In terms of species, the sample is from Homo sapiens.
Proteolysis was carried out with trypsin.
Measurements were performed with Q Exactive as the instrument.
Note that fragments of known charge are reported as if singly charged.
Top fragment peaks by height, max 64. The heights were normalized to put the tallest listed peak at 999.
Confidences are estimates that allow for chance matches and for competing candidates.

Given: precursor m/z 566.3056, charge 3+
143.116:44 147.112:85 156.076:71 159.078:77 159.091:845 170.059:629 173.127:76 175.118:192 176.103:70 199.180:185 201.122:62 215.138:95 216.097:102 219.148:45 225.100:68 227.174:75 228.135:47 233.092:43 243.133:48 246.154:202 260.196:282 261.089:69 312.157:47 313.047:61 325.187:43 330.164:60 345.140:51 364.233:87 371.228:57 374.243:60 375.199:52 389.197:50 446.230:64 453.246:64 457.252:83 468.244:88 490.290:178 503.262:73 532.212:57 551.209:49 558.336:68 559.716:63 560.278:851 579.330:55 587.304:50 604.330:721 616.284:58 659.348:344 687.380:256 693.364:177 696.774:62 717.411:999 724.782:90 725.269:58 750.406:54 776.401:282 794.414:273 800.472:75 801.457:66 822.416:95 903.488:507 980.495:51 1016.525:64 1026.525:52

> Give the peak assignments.
y6 = 717.411; W immonium = 159.091; y5 = 604.330; y7 = 903.488; y2 = 260.196; b7-H2O = 776.401; b7 = 794.414; a2 = 199.180; y4 = 490.290; b6 = 693.364; internal SQ = 216.097; internal EL-CO = 215.138; b3 = 364.233; y1 = 147.112; b2 = 227.174; y3-H2O = 371.228; b5 = 579.330; b8 = 980.495; internal NTE = 345.140; y5-NH3 = 587.304; b7-NH3^2 = 389.197; internal EL = 243.133; internal LN = 228.135

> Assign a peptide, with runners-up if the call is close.
LLHSQNTWLNTELK, probability 99%

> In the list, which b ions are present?
b2, b3, b5, b6, b7 and b8.

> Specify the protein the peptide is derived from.
Nucleoprotein TPR (TPR, P12270), residues 189 to 202.